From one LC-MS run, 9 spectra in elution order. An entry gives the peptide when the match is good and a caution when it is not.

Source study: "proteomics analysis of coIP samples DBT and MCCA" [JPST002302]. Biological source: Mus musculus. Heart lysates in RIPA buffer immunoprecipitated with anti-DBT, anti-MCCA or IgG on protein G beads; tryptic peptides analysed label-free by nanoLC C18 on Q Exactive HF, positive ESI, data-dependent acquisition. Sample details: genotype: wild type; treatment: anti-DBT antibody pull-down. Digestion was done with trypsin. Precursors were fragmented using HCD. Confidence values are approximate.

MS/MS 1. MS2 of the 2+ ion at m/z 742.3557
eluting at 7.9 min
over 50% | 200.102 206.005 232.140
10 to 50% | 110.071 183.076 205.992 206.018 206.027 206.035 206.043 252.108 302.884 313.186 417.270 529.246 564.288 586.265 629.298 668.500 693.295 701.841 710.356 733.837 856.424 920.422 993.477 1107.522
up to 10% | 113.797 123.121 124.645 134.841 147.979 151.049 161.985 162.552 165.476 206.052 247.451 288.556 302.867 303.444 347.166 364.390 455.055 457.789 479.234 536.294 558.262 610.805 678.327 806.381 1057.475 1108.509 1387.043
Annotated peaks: 110.07: immonium H; 183.08: b2-NH3; 200.10: b2; 232.14: y2; 313.19: b3; 347.17: y3; 479.23: internal-INHN; 529.25: y9++; 536.29: a5; 558.26: y5-CH4SO; 564.29: b5; 586.27: y10++; 629.30: y6-CH4SO; 678.33: b6; 693.30: y6; 710.36: p-CH4SO++; 733.84: p-NH3++; 806.38: y7; 856.42: y8-CH4SO; 920.42: y8; 993.48: y9-CH4SO; 1057.48: y9; 1107.52: y10-CH4SO
Peptide candidates:
  AQINHNIAM[Oxidation]QN[Deamidated]GR	99%
Mass error: -2.0 ppm
Backbone bonds with an ion: 8 of 12
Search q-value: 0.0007
Residues the ladder does not order: A1-Q2, A8-Q10, G12-R13

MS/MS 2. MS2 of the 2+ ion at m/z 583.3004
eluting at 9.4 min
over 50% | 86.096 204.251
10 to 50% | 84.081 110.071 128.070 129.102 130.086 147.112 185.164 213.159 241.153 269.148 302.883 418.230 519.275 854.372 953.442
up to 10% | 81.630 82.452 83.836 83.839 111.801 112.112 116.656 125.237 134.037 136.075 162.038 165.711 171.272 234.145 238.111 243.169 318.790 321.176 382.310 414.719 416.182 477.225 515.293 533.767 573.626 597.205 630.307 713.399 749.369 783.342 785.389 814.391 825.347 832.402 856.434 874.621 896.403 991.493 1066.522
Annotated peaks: 84.08: immonium K-NH3; 86.10: immonium L/I; 110.07: immonium H; 129.10: y1-H2O; 130.09: y1-NH3; 136.08: immonium Y; 147.11: y1; 185.16: a2; 213.16: b2; 477.23: y8++; 533.77: y9++; 783.34: y6; 785.39: b7; 854.37: y7; 856.43: b8; 953.44: y8; 1066.52: y9
Peptide candidates:
  VLVAQHDAYK with a sodium ion in place of a proton (+21.982 Da) (unlocalised)	90%

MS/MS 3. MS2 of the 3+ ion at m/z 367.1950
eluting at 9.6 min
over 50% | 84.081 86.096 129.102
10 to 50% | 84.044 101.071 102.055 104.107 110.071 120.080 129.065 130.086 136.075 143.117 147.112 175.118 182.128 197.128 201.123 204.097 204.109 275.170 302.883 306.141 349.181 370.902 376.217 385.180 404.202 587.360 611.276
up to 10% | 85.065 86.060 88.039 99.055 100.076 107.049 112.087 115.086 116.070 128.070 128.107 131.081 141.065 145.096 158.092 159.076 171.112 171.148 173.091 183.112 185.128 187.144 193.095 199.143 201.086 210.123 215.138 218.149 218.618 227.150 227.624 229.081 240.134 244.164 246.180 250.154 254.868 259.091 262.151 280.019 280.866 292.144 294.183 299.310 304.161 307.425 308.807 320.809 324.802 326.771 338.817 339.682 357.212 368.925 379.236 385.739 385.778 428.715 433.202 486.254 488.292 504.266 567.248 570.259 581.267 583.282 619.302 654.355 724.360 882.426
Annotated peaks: 84.04: immonium E-H2O; 84.08: immonium K-NH3; 86.06: a1; 86.10: immonium L/I; 88.04: immonium D; 102.06: immonium E; 112.09: immonium R-NH3; 129.10: y1-H2O; 130.09: y1-NH3; 147.11: y1; 193.10: b3++; 201.09: a2; 201.12: y2-NH3; 218.15: y2; 229.08: b2; 275.17: y3; 306.14: b5++; 376.22: y4; 385.18: b3; 404.20: b7-H2O++; 433.20: b8-NH3++; 583.28: a5; 611.28: b5; 724.36: b6; 882.43: b8
Peptide candidates:
  [Delta:H(2)C(2)]-SDRPELTGAK	75%

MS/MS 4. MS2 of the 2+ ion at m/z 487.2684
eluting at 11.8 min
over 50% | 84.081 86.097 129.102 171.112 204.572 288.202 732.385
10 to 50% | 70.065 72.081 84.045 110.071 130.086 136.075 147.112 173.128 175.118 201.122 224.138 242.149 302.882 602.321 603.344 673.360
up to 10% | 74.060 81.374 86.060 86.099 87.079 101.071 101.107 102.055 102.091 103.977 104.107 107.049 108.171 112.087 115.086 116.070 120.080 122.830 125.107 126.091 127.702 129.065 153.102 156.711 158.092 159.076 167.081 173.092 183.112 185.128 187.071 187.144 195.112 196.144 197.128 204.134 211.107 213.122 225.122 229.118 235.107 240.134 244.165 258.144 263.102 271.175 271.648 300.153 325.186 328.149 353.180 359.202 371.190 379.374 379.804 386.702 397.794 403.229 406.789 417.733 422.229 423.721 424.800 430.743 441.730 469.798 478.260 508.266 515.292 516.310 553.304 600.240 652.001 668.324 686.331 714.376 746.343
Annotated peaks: 84.05: immonium E-H2O; 84.08: immonium K-NH3; 86.06: a1; 86.10: immonium L/I; 101.11: immonium K; 102.06: immonium E; 112.09: immonium R-NH3; 158.09: y1-NH3; 175.12: y1; 224.14: b2-H2O; 225.12: b2-NH3; 242.15: b2; 271.18: y2-NH3; 288.20: y2; 353.18: b3-H2O; 371.19: b3; 403.23: y3; 422.23: y7-NH3++; 430.74: y7++; 478.26: p-H2O++; 516.31: y4; 603.34: y5; 668.32: b6-H2O; 686.33: b6; 714.38: y6-H2O; 732.39: y6
Peptide candidates:
  [Acetyl]-AKESLDLR	85%
Mass error: -1.8 ppm
Backbone bonds with an ion: 7 of 7
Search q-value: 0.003
Residues the ladder does not order: none

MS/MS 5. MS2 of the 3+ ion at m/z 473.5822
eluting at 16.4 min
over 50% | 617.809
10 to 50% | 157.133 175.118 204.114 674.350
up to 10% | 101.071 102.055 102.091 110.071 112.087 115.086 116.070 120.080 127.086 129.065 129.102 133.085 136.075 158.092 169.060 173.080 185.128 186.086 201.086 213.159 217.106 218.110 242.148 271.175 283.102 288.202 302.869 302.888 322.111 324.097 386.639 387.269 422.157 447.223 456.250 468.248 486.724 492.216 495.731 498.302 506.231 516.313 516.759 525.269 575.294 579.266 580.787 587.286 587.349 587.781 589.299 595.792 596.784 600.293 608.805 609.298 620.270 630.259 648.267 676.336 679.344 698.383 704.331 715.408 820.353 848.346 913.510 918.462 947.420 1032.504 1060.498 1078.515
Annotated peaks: none
Peptide candidates: unidentified

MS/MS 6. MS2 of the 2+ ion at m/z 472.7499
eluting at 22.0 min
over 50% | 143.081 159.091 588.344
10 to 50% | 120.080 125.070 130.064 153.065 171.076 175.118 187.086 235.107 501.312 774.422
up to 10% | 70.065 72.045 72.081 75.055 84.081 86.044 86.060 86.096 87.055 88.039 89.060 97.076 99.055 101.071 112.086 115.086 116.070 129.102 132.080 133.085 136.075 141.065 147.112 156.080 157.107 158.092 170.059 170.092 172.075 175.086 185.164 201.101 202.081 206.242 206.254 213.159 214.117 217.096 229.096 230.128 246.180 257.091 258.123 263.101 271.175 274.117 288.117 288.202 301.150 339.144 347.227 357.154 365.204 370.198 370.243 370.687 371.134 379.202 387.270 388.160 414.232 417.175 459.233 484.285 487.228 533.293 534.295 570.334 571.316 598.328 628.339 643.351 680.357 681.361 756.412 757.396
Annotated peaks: 72.05: a1; 72.08: immonium V; 86.10: immonium L/I; 87.06: immonium N; 112.09: immonium R-NH3; 143.08: a2; 153.07: b2-H2O; 157.11: y1-H2O; 158.09: y1-NH3; 159.09: immonium W; 171.08: b2; 175.12: y1; 185.16: internal-VL-CO; 202.08: internal-SN; 213.16: internal-VL; 214.12: internal-NV; 230.13: internal-AW-CO; 258.12: internal-AW; 271.18: y2-NH3; 274.12: internal-WS; 288.20: y2; 301.15: internal-SNV; 339.14: b3-H2O; 357.15: b3; 370.24: y3-NH3; 379.20: y6-NH3++; 387.27: y3; 388.16: internal-WSN; 414.23: y7-H2O++; 484.29: y4-NH3; 487.23: internal-WSNV; 501.31: y4; 570.33: y5-H2O; 571.32: y5-NH3; 588.34: y5; 756.41: y6-H2O; 757.40: y6-NH3; 774.42: y6
Peptide candidates:
  [Acetyl]-GAWSNVLR	80%

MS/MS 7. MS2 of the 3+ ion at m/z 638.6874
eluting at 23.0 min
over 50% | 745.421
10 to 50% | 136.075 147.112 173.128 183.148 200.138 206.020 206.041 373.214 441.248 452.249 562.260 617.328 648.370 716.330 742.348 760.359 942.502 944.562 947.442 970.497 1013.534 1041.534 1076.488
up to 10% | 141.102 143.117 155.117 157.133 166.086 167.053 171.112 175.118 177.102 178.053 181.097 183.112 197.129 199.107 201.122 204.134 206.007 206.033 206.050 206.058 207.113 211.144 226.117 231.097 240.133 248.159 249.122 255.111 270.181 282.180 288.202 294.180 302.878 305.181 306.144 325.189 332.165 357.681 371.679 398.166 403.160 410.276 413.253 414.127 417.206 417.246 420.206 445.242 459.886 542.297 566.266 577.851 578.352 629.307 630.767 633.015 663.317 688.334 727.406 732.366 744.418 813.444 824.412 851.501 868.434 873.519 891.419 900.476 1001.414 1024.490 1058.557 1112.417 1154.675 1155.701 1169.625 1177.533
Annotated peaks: 147.11: y1; 171.11: internal-PT-CO; 181.10: internal-PT-H2O; 183.15: internal-PI-CO; 197.13: internal-PV; 199.11: internal-PT; 200.14: internal-AK; 204.13: y2; 211.14: internal-PI; 249.12: internal-TF; 282.18: internal-PIA; 294.18: internal-PPV; 305.18: y3; 306.14: internal-FTG; 371.68: b6-H2O++; 373.21: y7++; 398.17: b3-NH3; 410.28: internal-PIAK; 420.21: b7-H2O++; 441.25: internal-PPVF; 445.24: internal-PVFT; 452.25: y4; 542.30: internal-PPVFT; 562.26: b4; 577.85: y11++; 578.35: y11++ 13C; 633.02: p-NH3+++; 648.37: y6; 727.41: y7-H2O; 732.37: a6; 742.35: b6-H2O; 745.42: y7; 760.36: b6; 873.52: y8; 942.50: a8; 944.56: y9; 970.50: b8; 1013.53: a9; 1041.53: b9; 1169.63: b10
Peptide candidates:
  [Acetyl]-DRTFPTPIAKPPVFTGK	25%

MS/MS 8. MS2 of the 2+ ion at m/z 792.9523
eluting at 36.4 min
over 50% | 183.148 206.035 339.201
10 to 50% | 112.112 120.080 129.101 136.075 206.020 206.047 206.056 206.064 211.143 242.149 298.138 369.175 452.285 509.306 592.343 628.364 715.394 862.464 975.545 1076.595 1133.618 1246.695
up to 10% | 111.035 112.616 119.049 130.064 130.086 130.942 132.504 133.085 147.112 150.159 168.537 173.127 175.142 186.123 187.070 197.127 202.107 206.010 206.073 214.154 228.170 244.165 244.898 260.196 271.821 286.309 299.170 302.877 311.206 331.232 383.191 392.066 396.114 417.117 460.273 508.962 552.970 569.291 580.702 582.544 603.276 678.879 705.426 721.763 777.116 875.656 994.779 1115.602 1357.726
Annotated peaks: 120.08: immonium F; 129.10: y1-H2O; 130.09: y1-NH3; 147.11: y1; 183.15: a2; 211.14: b2; 214.15: internal-LQ-CO; 242.15: internal-LQ; 260.20: y2; 298.14: internal-PAE; 299.17: internal-QLG; 311.21: a3; 331.23: y3; 339.20: b3; 369.18: internal-PAEA; 452.29: b4; 460.27: y4; 509.31: b5; 592.34: b6-H2O; 628.36: y6; 678.88: y13-H2O++; 705.43: b7-H2O; 715.39: y7; 862.46: y8; 975.55: y9; 1076.60: y10; 1115.60: y11-H2O; 1133.62: y11; 1246.70: y12; 1357.73: y13-NH3
Peptide candidates:
  [Delta:H(2)C(2)]-ALQLGTLFSPAEALK	85%
Mass error: -1.4 ppm
Backbone bonds with an ion: 12 of 14
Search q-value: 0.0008
Residues the ladder does not order: A1-L2, P10-A11

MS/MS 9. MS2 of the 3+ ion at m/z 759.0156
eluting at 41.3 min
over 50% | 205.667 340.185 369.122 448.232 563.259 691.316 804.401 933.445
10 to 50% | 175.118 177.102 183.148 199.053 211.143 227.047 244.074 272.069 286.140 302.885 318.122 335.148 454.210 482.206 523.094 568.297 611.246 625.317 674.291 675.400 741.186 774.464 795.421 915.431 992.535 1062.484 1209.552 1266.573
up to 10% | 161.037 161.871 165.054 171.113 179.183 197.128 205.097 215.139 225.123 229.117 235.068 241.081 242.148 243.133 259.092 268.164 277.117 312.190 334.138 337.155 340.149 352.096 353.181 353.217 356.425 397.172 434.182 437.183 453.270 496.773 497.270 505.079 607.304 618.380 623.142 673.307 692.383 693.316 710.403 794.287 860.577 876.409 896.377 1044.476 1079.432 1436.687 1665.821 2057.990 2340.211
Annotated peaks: 171.11: internal-GL; 175.12: y1; 177.10: internal-GF-CO; 183.15: internal-PL-CO; 205.10: internal-GF; 211.14: internal-PL; 215.14: internal-LE-CO; 225.12: internal-LE-H2O; 229.12: internal-LD; 241.08: internal-EE-H2O; 242.15: internal-LQ; 243.13: internal-LE; 244.07: a2; 259.09: internal-EE; 272.07: b2; 277.12: internal-FE; 286.14: internal-LDG; 318.12: y2-NH3; 334.14: internal-GFE; 335.15: y2; 337.16: y5-H2O++; 340.19: internal-PLE; 352.10: b3-NH3; 369.12: b3; 448.23: y3; 453.27: internal-PLEL; 454.21: a4; 482.21: b4; 563.26: y4; 568.30: internal-PLELD; 611.25: b5; 625.32: internal-PLELDG; 673.31: y5-H2O; 674.29: y5-NH3; 691.32: y5; 804.40: y6; 896.38: b8; 915.43: y7-H2O; 933.45: y7; 1044.48: y8-H2O; 1062.48: y8; 1209.55: y9; 1266.57: y10; 1436.69: y12
Peptide candidates:
  C[Carbamidomethyl]Q[Ammonia-loss]PLELDGLGFEELQDLC[Carbamidomethyl]R	75%